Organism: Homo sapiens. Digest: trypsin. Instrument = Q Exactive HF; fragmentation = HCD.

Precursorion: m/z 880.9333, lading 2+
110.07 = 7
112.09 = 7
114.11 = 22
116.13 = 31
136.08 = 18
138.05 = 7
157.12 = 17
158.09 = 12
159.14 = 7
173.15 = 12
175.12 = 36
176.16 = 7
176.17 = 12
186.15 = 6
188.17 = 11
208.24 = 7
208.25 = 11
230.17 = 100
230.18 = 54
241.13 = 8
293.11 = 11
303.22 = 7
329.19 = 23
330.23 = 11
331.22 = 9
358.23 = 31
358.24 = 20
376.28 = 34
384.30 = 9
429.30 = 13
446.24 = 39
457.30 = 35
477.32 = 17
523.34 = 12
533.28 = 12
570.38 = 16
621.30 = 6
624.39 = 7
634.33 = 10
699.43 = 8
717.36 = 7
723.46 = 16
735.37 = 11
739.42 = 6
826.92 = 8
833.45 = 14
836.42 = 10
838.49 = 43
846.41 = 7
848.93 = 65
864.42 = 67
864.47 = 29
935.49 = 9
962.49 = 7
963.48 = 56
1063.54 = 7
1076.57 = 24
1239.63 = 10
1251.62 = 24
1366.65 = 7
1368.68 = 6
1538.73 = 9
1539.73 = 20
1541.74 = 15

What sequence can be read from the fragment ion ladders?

Precursor m/z = 880.9333, charge = 2+, neutral mass = 1759.852 Da.

Start at 1.007 (a proton) and follow the b series from the N-terminus:
b1 331.22: +330.21 = T with the terminal +229.16
b2 446.24: +115.02 = D
b3 533.28: +87.04 = S
b4 634.33: +101.05 = T
b5 735.37: +101.04 = T
b6 864.42: +129.05 = E
b7 963.48: +99.06 = V
b8 1076.57: +113.09 = L/I
b9 1239.63: +163.06 = Y
b10 1368.68: +129.05 = E
Whole peptide (MH+, less water) minus the last b ion: 374.17 = a gap, left open

Partial sequence: [+229.1629]-TDSTTEVLYE[gap 374.17]. L is written for L/I.

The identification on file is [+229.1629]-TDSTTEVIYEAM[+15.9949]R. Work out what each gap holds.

Gap 374.17 -> AM[+15.9949]R (374.174)
The peptide's calculated mass is 1759.850 Da.

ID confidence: near certain, 99%
Assigned peaks: imm(R-NH3) 112.09, imm(Y) 136.08, y1-NH3+ 158.09, y1+ 175.12, whole tag 230.17, a1+ 303.22, y3-CH4SO+ 329.19, b1+ 331.22, b2+ 446.24, b3+ 533.28, y5-CH4SO+ 621.30, b4+ 634.33, b5-H2O+ 717.36, b5+ 735.37, y7-CH4SO+ 833.45, a6+ 836.42, b6-H2O+ 846.41, precursor-CH4SO++ 848.93, b6+ 864.42, a7+ 935.49, y8-CH4SO+ 962.49, b7+ 963.48, y9-CH4SO+ 1063.54, b8+ 1076.57, b9+ 1239.63, y11-CH4SO+ 1251.62, y12-CH4SO+ 1366.65, b10+ 1368.68